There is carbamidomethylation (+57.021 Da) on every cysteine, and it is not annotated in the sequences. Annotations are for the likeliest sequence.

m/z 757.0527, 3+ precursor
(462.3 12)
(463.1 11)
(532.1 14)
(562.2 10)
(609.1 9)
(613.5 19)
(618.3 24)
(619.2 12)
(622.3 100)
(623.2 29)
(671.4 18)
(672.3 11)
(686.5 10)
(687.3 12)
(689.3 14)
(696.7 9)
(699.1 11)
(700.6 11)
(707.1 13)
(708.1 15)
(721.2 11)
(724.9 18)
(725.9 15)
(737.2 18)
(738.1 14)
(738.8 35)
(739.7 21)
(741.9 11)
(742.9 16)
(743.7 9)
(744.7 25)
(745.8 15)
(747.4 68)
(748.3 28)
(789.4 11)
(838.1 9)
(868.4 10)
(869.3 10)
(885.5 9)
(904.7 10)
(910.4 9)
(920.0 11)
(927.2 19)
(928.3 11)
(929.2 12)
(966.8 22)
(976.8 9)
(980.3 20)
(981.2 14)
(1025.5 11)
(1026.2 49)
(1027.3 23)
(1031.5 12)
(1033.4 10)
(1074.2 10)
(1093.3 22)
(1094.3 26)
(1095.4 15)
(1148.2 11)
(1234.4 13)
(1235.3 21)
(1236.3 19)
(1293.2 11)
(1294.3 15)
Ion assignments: y5 (532.1), y12++ (622.3), y15++ (742.9), y19++ (929.2), b11 (1026.2), b12++ (562.2), b11 iso1 (1027.3)
Rank 1: ALDIGEDAAAVPSQGQTINVGSR
Confidence: highly likely, 90%
Mods: none; Elemental formula: C94H157N29O36; Mass error: +0.7 ppm; Intensity explained: 20%; Backbone bonds with an ion: 5 of 22; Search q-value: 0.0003; Protein match: Uncharacterized protein (KP509_14G086700, A0A8T2TH56); Position in protein: 181-203

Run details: Material from Ceratopteris richardii was analysed. The peptides come from proteins digested with trypsin. Instrument for these spectra: Orbitrap Fusion. Fragments were measured at unit resolution, so match them within 0.5 m/z.